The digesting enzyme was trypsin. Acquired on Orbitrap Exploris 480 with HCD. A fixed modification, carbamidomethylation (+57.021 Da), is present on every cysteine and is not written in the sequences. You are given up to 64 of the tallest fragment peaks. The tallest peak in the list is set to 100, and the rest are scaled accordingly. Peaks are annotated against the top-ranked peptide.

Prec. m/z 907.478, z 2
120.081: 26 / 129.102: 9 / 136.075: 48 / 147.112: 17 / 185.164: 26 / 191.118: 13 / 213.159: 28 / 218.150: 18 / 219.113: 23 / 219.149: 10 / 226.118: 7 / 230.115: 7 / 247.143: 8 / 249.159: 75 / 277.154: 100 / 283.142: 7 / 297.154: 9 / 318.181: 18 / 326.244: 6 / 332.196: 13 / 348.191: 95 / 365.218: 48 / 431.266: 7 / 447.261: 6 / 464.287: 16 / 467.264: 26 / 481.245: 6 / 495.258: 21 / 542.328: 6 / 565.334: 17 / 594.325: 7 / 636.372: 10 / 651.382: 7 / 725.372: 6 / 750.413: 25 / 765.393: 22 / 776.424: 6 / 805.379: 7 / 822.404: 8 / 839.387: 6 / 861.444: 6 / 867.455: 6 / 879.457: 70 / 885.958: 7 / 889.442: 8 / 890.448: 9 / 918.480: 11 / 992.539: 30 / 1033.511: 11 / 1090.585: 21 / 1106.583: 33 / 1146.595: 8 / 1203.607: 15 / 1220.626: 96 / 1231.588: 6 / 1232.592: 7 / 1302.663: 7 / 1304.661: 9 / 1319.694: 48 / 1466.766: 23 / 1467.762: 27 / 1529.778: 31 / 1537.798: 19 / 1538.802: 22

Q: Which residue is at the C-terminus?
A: K (lysine).

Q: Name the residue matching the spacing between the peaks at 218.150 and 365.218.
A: The separation is 147.068, consistent with phenylalanine (F) at residue mass 147.068.

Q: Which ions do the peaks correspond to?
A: 277.154 is b2, 1220.626 is y11, 348.191 is b3, 249.159 is a2, 879.457 is y8, 136.075 is Y immonium, 365.218 is y3, 1319.694 is y12, 1106.583 is y10, 992.539 is y9, 1467.762 is y13 M+1, 467.264 is a4, 120.081 is F immonium, 750.413 is y7, 219.113 is internal AF, 1466.766 is y13, 1538.802 is y14 M+1, 495.258 is b4, 1537.798 is y14, 318.181 is internal AFV, 218.150 is y2, 147.112 is y1, 565.334 is y5, 464.287 is y4, 1203.607 is y11-NH3, 332.196 is internal LAF, 191.118 is internal AF-CO, 219.149 is internal FV-CO, 636.372 is y6, 129.102 is y1-H2O, 247.143 is internal FV, 1302.663 is y12-NH3, 594.325 is b5, 431.266 is internal LAFV, 1232.592 is b11-NH3, 805.379 is b7-NH3, 861.444 is y8-H2O, 725.372 is y13-NH3++, 447.261 is y4-NH3

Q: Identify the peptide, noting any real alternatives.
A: YLAFVNNIENATVFAK (0.99)
Looks chimeric with: LVLTDPAQLAGLPQSAIDAAAETAKEK/3 at m/z 907.83, with 213.159 is b2, 326.244 is b3, 1033.511 is y10, 1146.595 is y11, 1304.661 is y13, 1529.778 is y15